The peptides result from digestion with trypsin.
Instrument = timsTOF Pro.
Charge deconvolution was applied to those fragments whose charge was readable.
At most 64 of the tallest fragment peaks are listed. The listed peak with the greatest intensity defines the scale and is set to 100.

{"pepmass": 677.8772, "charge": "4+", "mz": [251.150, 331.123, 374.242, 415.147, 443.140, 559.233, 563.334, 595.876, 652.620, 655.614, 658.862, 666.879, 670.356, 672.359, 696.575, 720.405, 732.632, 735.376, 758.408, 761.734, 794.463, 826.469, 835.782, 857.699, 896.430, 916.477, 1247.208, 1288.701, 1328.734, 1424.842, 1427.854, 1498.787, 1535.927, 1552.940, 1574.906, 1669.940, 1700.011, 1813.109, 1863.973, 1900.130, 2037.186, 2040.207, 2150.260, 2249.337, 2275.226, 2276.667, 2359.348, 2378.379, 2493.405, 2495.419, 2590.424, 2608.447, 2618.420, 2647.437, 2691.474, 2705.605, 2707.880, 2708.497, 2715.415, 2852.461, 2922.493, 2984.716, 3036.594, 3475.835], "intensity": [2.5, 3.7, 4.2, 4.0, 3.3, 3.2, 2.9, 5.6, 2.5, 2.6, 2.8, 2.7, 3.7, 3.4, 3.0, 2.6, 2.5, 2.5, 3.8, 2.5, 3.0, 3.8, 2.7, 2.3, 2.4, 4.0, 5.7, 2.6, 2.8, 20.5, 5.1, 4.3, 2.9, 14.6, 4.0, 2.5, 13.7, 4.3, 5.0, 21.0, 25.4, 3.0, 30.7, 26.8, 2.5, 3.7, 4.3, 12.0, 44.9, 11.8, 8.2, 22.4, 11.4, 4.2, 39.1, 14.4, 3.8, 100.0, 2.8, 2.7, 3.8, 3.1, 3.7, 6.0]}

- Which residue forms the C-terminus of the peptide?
  That is arginine (R).

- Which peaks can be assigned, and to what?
  251.150 int IH, 331.123 b3, 443.140 b4-NH3, 559.233 b5, 595.876 y10++, 652.620 y22++++, 1247.208 y21++, 1424.842 y12, 1535.927 y13-NH3, 1552.940 y13, 1700.011 y14, 1813.109 y15, 1900.130 y16, 2037.186 y17, 2150.260 y18, 2249.337 y19, 2378.379 y20, 2493.405 y21, 2590.424 y22-NH3, 2708.497 p

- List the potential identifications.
  TNDEVIHSIFKAYIQRLLHALAR (0.99)